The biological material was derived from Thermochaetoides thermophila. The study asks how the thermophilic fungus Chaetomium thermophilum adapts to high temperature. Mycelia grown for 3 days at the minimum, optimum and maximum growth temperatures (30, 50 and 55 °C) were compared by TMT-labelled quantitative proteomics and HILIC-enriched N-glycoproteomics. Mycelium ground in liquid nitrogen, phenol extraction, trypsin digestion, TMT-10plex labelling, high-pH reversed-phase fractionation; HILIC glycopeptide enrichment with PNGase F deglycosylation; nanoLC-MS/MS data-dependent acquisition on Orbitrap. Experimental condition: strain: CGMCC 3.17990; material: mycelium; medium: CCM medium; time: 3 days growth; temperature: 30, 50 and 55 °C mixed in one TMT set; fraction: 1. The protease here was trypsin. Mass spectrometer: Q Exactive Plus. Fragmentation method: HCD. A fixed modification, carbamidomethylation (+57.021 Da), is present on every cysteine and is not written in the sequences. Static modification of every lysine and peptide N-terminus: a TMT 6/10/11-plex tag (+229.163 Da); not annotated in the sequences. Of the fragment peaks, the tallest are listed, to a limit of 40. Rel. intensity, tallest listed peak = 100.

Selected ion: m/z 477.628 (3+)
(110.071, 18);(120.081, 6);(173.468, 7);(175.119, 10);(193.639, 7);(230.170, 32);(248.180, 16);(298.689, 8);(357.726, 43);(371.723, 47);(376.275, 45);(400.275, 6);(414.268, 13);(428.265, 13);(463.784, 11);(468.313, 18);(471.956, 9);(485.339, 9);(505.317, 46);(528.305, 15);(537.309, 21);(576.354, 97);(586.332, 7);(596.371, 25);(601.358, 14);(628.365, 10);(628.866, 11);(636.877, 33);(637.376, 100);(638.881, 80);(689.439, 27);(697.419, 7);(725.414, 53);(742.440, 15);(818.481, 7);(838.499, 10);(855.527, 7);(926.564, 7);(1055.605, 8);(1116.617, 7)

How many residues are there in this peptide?
It has 8 residues.

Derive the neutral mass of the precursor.
It is 1429.862 Da, since (m/z − 1.00728) × 3 gives that value.

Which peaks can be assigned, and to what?
376.275 y1 +K, 505.317 y2 +E, 576.354 y3 +A, 689.439 y4 +I, 818.481 y5 +E, 193.639 b1++ +R, 485.339 b2 +V, 742.440 b4 +QE, 371.723 b4++, 855.527 b5 +I, 428.265 b5++, 926.564 b6 +A, 463.784 b6++, 1055.605 b7 +E, 528.305 b7++, 468.313 b2-NH3, 596.371 b3-NH3, 298.689 b3-NH3++, 725.414 b4-NH3, 838.499 b5-NH3, 471.956 precursor-NH3+++, 230.170 tag ion

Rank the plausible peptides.
RVQEIAEK
Certainty: 0.99

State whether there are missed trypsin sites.
1 (after R1).

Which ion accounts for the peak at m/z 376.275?
Ion: y1. m/z: 376.275. Corresponds to the last residue (K), charge 1+.